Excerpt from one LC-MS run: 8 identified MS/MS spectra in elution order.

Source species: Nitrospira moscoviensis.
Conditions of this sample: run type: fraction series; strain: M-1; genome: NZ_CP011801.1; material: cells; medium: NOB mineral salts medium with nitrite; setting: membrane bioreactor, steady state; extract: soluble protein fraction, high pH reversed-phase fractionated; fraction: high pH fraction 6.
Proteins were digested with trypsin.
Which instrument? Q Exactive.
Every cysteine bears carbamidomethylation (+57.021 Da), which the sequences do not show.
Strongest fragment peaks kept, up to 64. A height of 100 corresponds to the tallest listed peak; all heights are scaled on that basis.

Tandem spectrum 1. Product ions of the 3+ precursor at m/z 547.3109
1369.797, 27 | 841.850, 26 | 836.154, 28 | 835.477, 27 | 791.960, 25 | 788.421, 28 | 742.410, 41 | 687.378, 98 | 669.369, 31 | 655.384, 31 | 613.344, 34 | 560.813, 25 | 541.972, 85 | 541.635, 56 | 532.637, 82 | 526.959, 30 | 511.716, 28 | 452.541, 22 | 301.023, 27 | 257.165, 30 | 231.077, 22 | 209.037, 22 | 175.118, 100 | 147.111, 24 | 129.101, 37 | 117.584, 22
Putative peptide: RLSRPLETPSSLQR
Posterior probability: 90%
Fragment annotation:
y1	175.118
y6	687.378
y7	788.421
y13^2+	742.410
b4^2+	257.165
b7-NH3	835.477
p-NH3^3+	541.635
p-NH3^3+ iso1	541.972

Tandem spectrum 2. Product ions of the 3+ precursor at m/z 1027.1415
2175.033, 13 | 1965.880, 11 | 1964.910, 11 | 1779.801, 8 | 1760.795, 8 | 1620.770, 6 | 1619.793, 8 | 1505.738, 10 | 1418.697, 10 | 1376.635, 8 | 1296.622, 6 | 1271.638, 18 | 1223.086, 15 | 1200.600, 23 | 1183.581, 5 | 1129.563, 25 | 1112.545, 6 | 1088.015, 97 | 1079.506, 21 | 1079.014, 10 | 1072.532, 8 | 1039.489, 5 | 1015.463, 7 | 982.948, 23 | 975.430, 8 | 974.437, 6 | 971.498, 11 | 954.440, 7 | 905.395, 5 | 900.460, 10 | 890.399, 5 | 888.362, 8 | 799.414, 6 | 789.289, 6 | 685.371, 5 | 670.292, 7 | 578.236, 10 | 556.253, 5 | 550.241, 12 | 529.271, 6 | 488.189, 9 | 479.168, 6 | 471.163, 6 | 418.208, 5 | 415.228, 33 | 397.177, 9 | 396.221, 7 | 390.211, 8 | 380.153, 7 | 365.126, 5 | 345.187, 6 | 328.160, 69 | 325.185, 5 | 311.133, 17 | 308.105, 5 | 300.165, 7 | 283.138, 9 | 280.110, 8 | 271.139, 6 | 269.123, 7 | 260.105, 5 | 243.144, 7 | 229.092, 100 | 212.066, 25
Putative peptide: NNVCFGGGVPIGGACNSFAAGTATNRNPGNK
Posterior probability: 99%
Fragment annotation:
y4	415.228
y5	529.271
y6	685.371
y7	799.414
y8	900.460
y9	971.498
y10	1072.532
y11	1129.563
y12	1200.600
y13	1271.638
y14	1418.697
y15	1505.738
y16	1619.793
y17	1779.801
y17^2+	890.399
y19^2+	954.440
y20	1964.910
y20^2+	982.948
y21^2+	1039.489
y22	2175.033
y22^2+	1088.015
y26^2+	1223.086
y27^2+	1296.622
y28^2+	1376.635
b2	229.092
b3	328.160
b4	488.189
b9	905.395
y2-H2O	243.144
y11-NH3	1112.545
y12-NH3	1183.581
y20-NH3^2+	974.437
y22-H2O^2+	1079.014
y22-NH3^2+	1079.506
b2-NH3	212.066
b3-NH3	311.133
b4-NH3	471.163
b8-NH3	789.289
b9-NH3	888.362
a3	300.165
internal VC	260.105
internal NPG	269.123
internal GGGV	271.139
internal CF-CO	280.110
internal CF	308.105
internal PIGG	325.185
internal CFG	365.126
internal PIGGA	396.221
internal PIGGAC	556.253

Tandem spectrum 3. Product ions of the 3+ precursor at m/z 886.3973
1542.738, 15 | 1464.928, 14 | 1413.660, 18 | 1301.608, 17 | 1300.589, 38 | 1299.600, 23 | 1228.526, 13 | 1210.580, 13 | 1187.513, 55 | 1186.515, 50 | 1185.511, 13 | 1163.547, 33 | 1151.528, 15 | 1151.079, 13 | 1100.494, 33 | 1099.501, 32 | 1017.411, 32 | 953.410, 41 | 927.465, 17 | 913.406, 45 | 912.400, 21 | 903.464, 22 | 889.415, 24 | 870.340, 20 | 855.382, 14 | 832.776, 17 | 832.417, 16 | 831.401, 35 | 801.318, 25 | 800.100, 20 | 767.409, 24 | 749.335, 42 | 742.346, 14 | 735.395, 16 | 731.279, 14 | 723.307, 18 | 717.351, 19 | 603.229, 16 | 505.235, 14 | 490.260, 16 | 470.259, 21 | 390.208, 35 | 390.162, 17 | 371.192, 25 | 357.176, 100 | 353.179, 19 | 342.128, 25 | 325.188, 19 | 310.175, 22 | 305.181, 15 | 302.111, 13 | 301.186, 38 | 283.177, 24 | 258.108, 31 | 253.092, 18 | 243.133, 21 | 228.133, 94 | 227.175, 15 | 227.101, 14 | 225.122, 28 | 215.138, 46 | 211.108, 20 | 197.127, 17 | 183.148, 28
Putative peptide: ELGAGGDPGKAESFNPIFM(ox)M(ox)ADSGAR
Posterior probability: 90%
Fragment annotation:
y4	390.208
y5	505.235
y7	723.307
y8	870.340
y9	1017.411
b2	243.133
b4	371.192
y9-CH4SO	953.410
y11-CH4SO	1163.547
b2-H2O	225.122
b4-H2O	353.179
b13-H2O	1151.528
a2	215.138

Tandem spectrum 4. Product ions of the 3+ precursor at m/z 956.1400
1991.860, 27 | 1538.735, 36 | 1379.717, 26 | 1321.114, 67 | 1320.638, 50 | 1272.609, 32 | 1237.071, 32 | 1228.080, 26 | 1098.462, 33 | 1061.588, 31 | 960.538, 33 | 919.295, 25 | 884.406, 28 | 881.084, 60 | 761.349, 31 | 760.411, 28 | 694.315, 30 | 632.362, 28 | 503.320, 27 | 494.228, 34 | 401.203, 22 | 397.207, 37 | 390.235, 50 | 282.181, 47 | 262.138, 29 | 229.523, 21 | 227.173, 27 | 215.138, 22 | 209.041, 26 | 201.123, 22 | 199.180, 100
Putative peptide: ILPALDDEFAKDCGPYTSLQEIKDK
Posterior probability: 90%
Fragment annotation:
y2	262.138
y3	390.235
y4	503.320
y5	632.362
y6	760.411
y8	960.538
y9	1061.588
y13	1538.735
y23^2+	1320.638
b2	227.173
y21-NH3^2+	1228.080
a2	199.180
internal SL	201.123
internal LPA	282.181
internal PALD	397.207

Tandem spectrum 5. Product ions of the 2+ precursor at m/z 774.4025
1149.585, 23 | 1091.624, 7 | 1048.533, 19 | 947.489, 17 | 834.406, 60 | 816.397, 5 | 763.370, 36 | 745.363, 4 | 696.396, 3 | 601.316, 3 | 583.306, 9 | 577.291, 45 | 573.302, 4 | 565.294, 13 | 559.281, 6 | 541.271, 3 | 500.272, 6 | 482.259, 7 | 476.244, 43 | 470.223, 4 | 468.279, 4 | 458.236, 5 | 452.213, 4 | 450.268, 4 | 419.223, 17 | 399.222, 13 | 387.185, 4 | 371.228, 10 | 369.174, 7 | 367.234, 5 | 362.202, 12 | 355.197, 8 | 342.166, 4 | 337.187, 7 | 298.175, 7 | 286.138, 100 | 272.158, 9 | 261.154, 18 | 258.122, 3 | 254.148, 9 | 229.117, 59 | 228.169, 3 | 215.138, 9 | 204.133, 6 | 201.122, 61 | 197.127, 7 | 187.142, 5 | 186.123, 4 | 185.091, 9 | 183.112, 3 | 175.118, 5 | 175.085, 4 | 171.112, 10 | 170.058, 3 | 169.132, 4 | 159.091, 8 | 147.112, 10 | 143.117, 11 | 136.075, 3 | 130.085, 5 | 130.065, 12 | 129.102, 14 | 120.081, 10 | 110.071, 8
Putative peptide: DLGLTTIAWTGGTGGK
Posterior probability: 99%
Fragment annotation:
y1	147.112
y2	204.133
y3	261.154
y4	362.202
y5	419.223
y6	476.244
y7	577.291
y8	763.370
y9	834.406
y10	947.489
y11	1048.533
y12	1149.585
b2	229.117
b3	286.138
b4	399.222
b5	500.272
b6	601.316
y1-H2O	129.102
y1-NH3	130.085
y2-H2O	186.123
y6-H2O	458.236
y7-H2O	559.281
y8-H2O	745.363
y9-H2O	816.397
b5-H2O	482.259
b6-H2O	583.306
b7-H2O	696.396
a2	201.122
a4	371.228
internal LG-CO	143.117
internal LG	171.112
internal LT-CO	187.142
internal LT-H2O	197.127
internal LT	215.138
internal GLT-H2O	254.148
internal AW	258.122
internal GLT	272.158
imm W	159.091

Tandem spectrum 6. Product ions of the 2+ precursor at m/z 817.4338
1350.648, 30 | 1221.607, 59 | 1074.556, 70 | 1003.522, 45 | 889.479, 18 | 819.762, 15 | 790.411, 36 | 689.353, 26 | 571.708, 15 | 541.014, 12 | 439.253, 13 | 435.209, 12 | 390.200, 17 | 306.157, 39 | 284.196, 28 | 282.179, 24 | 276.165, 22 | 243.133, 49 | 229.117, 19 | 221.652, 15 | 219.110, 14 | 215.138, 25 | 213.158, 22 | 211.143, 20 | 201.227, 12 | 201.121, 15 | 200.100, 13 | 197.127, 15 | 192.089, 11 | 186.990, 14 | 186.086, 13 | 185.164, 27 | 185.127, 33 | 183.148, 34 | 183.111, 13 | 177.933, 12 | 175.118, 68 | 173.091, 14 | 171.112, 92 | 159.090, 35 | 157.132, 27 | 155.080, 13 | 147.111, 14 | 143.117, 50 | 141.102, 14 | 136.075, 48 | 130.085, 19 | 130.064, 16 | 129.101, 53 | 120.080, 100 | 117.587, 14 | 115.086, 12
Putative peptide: AVLEFANVELLEMR
Posterior probability: 99%
Fragment annotation:
y1	175.118
y2	306.157
y6	790.411
y7	889.479
y8	1003.522
y9	1074.556
y10	1221.607
y11	1350.648
b2	171.112
b3	284.196
a2	143.117
internal VL-CO	185.164
internal AN	186.086
internal VE-CO	201.121
internal VL	213.158
internal LE-CO	215.138
internal FA	219.110
internal VE	229.117
internal LE	243.133
internal LEF	390.200
imm F	120.080

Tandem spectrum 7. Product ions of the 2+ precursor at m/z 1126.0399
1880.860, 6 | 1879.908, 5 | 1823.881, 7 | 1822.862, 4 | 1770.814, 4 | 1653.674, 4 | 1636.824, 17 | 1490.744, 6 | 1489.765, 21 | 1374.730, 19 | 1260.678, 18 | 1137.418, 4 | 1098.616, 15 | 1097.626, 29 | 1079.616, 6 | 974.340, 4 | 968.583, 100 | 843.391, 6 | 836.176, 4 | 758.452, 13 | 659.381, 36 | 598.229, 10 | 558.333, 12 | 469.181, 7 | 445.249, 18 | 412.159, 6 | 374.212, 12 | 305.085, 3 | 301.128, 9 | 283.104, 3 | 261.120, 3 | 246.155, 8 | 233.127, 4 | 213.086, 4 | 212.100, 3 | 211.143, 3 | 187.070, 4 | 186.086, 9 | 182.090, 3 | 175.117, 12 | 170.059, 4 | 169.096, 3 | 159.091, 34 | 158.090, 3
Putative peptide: ANWGGEFDNYEPLVTLAQAR
Posterior probability: 99%
Fragment annotation:
y1	175.117
y2	246.155
y3	374.212
y4	445.249
y5	558.333
y6	659.381
y7	758.452
y9	968.583
y10	1097.626
y11	1260.678
y12	1374.730
y13	1489.765
y14	1636.824
y17	1879.908
b2	186.086
y10-H2O	1079.616
b4-NH3	412.159
b5-NH3	469.181
b10-NH3	1137.418
a2	158.090
internal GE	187.070
internal PL	211.143
internal NW	301.128
imm W	159.091

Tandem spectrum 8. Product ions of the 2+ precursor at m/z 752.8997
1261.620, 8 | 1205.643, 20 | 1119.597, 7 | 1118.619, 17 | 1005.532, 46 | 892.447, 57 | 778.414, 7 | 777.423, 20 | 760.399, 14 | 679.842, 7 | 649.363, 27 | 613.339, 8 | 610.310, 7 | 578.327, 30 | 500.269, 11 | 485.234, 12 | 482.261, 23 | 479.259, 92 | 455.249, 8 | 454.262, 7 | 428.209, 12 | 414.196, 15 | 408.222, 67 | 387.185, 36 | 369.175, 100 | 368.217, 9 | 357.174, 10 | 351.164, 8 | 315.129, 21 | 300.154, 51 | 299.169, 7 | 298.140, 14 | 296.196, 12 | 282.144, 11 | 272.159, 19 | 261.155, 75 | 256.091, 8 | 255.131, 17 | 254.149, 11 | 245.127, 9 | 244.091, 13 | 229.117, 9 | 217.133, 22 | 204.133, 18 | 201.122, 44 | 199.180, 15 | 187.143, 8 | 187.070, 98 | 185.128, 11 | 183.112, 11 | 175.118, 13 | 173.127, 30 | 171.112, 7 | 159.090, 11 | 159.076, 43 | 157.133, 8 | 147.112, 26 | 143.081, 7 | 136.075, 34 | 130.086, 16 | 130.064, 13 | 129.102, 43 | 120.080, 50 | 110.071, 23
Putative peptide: DALSLLDQAVAFGGK
Posterior probability: 99%
Fragment annotation:
y1	147.112
y2	204.133
y3	261.155
y4	408.222
y5	479.259
y6	578.327
y7	649.363
y8	777.423
y9	892.447
y10	1005.532
y11	1118.619
y12	1205.643
b2	187.070
b3	300.154
b4	387.185
b5	500.269
y1-H2O	129.102
y1-NH3	130.086
y8-NH3	760.399
b3-H2O	282.144
b4-H2O	369.175
b5-H2O	482.261
a2	159.076
a3	272.159
internal AL-CO	157.133
internal AV	171.112
internal LS-CO	173.127
internal LS-H2O	183.112
internal AL	185.128
internal LS	201.122
internal LD	229.117
internal DQ	244.091
internal QAV	299.169
internal DQA	315.129
internal LDQ	357.174
internal DQAV	414.196
internal LDQA	428.209
imm F	120.080